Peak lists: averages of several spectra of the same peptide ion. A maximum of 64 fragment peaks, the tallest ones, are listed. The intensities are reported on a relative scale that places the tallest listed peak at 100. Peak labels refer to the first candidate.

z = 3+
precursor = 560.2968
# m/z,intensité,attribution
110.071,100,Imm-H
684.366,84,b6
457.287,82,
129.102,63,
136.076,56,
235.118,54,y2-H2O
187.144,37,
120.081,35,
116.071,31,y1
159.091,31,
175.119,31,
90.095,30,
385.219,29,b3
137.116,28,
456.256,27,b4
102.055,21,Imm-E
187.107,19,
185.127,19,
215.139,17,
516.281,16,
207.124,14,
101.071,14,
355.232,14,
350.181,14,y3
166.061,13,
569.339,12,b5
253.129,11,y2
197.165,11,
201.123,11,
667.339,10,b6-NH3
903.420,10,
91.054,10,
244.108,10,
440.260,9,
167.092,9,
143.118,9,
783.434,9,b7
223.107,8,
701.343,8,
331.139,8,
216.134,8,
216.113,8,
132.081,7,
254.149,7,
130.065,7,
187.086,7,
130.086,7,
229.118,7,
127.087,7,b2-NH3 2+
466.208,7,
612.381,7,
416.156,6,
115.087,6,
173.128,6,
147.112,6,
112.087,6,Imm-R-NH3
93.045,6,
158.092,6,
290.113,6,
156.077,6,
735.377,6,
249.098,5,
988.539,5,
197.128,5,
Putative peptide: RIDAIDVTSKTEPHP
Match probability: 99%
Modified residues: none
Bond coverage: 8 of 14
Protein match: Respiratory nitrate reductase 1 beta chain (narH, P11349)
Taxon: Escherichia coli

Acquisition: Species of origin: Escherichia coli. Fragmented using HCD.